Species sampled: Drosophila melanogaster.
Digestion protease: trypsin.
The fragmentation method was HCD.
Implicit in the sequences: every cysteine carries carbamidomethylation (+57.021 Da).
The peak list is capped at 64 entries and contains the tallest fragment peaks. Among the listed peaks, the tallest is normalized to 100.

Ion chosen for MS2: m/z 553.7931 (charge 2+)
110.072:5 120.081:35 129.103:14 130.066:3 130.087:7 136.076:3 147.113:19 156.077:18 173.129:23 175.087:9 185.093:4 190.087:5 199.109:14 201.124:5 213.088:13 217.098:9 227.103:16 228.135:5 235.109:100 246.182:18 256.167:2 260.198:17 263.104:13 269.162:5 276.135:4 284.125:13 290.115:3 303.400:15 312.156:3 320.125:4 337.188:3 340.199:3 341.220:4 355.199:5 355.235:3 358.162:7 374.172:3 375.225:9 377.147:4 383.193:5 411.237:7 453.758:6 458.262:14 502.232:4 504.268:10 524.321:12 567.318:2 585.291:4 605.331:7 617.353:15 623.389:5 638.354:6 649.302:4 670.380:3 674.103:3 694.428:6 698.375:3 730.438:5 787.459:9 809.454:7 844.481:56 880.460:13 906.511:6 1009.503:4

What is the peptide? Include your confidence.
DFGGLIEDLK
Confidence: 99%

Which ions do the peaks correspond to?
y1 147.113; y2 260.198; y3 375.225; y4 504.268; y5 617.353; y6 730.438; y7 787.459; y8 844.481; b2 263.104; b3 320.125; b4 377.147; y1-H2O 129.103; y1-NH3 130.087; a2 235.109; GGL internal 228.135; GGLI internal 341.220; IED internal 358.162; imm F 120.081

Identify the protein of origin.
Aspartate aminotransferase (Got2-RA, H5V866), residues 192 to 201 (shared; other genes: 1).

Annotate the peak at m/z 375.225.
The peak at m/z 375.225 is y3: the last 3 residues (DLK), charge 1+.